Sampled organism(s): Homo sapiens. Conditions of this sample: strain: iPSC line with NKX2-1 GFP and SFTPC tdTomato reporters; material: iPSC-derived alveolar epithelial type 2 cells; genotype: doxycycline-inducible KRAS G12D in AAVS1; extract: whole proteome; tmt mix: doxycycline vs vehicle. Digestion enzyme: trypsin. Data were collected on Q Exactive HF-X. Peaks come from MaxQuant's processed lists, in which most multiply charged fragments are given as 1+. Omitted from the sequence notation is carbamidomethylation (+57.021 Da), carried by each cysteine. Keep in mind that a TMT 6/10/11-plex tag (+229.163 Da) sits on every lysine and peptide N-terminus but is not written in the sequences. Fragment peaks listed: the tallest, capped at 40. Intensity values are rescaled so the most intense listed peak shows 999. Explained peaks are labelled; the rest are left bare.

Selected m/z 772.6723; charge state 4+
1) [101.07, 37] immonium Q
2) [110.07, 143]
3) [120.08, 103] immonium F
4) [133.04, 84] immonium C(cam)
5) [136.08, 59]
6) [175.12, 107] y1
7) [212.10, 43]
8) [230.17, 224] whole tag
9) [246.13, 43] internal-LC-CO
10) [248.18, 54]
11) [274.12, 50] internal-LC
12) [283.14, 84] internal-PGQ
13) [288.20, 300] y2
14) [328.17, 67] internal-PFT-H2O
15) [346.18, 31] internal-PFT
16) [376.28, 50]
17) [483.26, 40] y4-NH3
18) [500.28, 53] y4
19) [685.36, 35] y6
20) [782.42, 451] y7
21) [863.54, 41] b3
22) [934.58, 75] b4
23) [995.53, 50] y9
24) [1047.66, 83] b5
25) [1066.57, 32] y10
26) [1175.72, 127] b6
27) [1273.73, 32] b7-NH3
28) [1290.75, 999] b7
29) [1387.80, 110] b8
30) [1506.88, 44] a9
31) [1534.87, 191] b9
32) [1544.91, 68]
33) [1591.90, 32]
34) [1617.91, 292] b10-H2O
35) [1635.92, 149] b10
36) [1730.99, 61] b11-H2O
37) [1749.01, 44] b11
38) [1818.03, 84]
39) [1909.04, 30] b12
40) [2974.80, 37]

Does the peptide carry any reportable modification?
None to report.

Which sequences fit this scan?
FKEALQDPFTLCLANVPGQPDLR (secure)

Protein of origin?
Protein KHNYN (KHNYN, O15037), residues 416 to 438.